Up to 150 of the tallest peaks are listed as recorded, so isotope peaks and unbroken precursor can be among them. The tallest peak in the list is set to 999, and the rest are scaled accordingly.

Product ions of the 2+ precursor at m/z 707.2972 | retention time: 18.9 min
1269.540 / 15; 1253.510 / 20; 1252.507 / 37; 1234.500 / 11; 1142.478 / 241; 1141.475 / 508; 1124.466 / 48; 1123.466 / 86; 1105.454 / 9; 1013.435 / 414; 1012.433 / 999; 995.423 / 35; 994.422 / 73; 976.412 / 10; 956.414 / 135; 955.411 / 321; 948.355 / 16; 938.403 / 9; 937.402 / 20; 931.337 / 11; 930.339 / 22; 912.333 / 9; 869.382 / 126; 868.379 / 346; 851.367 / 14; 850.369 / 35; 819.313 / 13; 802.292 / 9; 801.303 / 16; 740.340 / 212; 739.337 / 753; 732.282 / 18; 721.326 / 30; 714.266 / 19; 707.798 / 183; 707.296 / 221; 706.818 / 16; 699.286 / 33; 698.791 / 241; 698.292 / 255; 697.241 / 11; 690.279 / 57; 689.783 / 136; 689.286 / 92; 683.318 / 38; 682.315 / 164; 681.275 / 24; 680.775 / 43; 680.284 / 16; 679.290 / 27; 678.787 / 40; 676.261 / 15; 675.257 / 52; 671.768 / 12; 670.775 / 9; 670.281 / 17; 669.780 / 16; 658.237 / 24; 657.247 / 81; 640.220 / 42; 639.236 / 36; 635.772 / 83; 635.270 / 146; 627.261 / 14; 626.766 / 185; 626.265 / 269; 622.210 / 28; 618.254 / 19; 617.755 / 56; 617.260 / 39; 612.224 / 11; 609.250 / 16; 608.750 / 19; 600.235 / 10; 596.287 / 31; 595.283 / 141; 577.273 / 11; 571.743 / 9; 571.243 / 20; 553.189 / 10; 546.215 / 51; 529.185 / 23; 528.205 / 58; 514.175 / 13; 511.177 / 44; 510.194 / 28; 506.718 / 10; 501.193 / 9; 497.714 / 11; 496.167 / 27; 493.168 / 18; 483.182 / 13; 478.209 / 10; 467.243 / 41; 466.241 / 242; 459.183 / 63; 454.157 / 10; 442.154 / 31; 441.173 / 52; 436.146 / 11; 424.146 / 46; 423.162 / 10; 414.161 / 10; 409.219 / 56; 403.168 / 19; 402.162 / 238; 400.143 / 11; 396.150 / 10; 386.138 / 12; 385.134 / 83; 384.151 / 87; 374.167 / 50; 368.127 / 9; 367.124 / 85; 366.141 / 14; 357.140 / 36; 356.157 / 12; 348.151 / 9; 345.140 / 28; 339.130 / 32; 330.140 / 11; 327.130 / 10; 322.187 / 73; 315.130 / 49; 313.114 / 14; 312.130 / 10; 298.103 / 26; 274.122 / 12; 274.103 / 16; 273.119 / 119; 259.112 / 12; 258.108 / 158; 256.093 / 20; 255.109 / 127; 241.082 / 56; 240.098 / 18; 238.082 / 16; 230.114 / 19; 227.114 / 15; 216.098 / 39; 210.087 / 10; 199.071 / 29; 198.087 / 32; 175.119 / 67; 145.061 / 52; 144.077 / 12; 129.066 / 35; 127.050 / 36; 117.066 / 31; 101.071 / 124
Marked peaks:
1012.433 → y10
739.337 → y7
1141.475 → y11
1013.435 → y10 13C
868.379 → y8
955.411 → y9
626.265 → y12-H2O^2
698.292 → prec-H2O^2
466.241 → y4
698.791 → prec-H2O^2 13C
1142.478 → y11 13C
402.162 → b4
707.296 → prec^2
740.340 → y7 13C
626.766 → y12-H2O^2 13C
707.798 → prec^2 13C
682.315 → y6
258.108 → internal QE
635.270 → y12^2
595.283 → y5
956.414 → y9 13C
255.109 → b3-H2O
869.382 → y8 13C
101.071 → imm. Q
273.119 → b3
384.151 → b4-H2O
1123.466 → y11-H2O
385.134 → b4-NH3
635.772 → y12^2 13C
657.247 → b7-H2O
322.187 → y2
994.422 → y10-H2O
175.119 → y1
459.183 → b5
528.205 → b6-H2O
409.219 → y3
441.173 → b5-H2O
145.061 → b2
675.257 → b7
546.215 → b6
374.167 → a4
315.130 → internal QEG
1124.466 → y11-H2O 13C
467.243 → y4 13C
678.787 → y13^2
216.098 → internal SQ
683.318 → y6 13C
1252.507 → y12-NH3
127.050 → b2-H2O
850.369 → y8-H2O
995.423 → y10-H2O 13C
198.087 → internal SQ-H2O
596.287 → y5 13C
442.154 → b5-NH3
117.066 → a2
721.326 → y7-H2O
345.140 → internal SQE
679.290 → y13^2 13C
658.237 → b7-NH3
529.185 → b6-NH3
930.339 → b10-H2O
1253.510 → y12-NH3 13C
571.243 → y11^2
937.402 → y9-H2O
256.093 → b3-NH3
403.168 → b4 13C
230.114 → internal QE-CO
714.266 → b8-H2O
240.098 → internal QE-H2O
732.282 → b8
670.281 → y13-H2O^2 13C
669.780 → y13-H2O^2
274.103 → internal EGS
801.303 → b9-H2O
948.355 → b10
676.261 → b7 13C
1269.540 → y12
851.367 → y8-H2O 13C
819.313 → b9
259.112 → internal QE 13C
274.122 → b3 13C
386.138 → b4-NH3 13C
497.714 → y10-H2O^2
931.337 → b10-H2O 13C
577.273 → y5-H2O
506.718 → y10^2
327.130 → internal SQE-H2O
478.209 → y9^2
938.403 → y9-H2O 13C
571.743 → y11^2 13C
802.292 → b9-NH3
Top hit: GSQEGSEGSEGSFR, probability 0.99
Modifications: none
Calculated monoisotopic mass: 1412.5804 Da
Matched intensity: 86%
Bond coverage: 13 of 13

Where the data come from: Sample conditions: run type: standard. Acquired with HCD fragmentation. The peptides are synthetic standards.